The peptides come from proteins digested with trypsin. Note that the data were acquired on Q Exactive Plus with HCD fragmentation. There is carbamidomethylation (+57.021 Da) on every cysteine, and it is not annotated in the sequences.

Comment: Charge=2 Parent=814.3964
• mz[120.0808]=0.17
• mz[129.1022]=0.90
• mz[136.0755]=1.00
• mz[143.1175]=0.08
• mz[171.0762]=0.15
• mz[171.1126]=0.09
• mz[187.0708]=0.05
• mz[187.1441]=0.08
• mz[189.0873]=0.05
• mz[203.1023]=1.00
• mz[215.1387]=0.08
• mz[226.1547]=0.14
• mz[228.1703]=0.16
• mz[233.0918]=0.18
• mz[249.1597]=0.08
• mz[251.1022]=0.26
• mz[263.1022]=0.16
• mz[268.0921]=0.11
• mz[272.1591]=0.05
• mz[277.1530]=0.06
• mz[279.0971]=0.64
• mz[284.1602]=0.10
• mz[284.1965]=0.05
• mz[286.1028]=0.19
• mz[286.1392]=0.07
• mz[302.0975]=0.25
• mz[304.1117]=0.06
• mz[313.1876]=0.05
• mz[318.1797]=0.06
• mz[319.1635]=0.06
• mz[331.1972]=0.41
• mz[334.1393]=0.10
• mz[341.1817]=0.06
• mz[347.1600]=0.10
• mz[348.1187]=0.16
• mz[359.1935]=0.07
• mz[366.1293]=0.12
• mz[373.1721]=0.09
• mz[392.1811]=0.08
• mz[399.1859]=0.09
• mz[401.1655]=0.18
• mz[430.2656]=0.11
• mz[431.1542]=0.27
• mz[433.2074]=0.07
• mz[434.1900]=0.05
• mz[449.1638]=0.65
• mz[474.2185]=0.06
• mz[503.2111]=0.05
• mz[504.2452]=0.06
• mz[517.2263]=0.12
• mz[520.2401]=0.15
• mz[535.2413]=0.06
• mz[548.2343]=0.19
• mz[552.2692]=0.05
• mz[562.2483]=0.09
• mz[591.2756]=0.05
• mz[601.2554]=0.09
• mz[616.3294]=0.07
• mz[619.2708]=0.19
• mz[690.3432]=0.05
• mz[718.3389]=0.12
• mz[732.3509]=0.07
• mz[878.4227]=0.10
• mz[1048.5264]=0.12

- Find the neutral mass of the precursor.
  The expression (m/z − 1.00728) × 2 evaluates to 1626.778 Da.

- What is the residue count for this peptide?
  Length: 15 residues.

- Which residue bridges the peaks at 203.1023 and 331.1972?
  The gap amounts to 128.0949; the matching residue is lysine (K) at residue mass 128.0950.

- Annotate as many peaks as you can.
  120.0808  imm(F)
136.0755  imm(Y)
143.1175  internal LG-28
171.0762  internal ST-18
171.1126  internal LG
187.0708  internal DA
187.1441  internal TL-28
189.0873  internal ST
203.1023  y2
215.1387  internal TL
226.1547  internal KP
228.1703  internal VK
251.1022  a2
263.1022  internal FD
272.1591  internal TLG
279.0971  b2
284.1965  internal LGI
286.1028  internal DST-18
286.1392  internal ADV
302.0975  internal DAD
304.1117  internal DST
313.1876  y3-18
318.1797  internal GIF
331.1972  y3
334.1393  internal FDA
348.1187  b3-18
359.1935  internal STLG
366.1293  b3
401.1655  internal DADV
430.2656  y4
433.2074  internal GIFD
449.1638  b4-18
562.2483  b5-18
616.3294  y6
619.2708  b6-18
732.3509  b7-18
878.4227  y8
1048.5264  y10

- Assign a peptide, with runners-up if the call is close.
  {"YDSTLGIFDADVKPS": "99%"}

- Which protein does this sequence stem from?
  Glyceraldehyde-3-phosphate dehydrogenase GAPA1, chloroplastic (GAPA1, P25856), residues 108 to 122 (shared; other genes: 3).

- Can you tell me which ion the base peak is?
  It is y2 at m/z 203.1023: the last 2 residues (PS), charge 1+.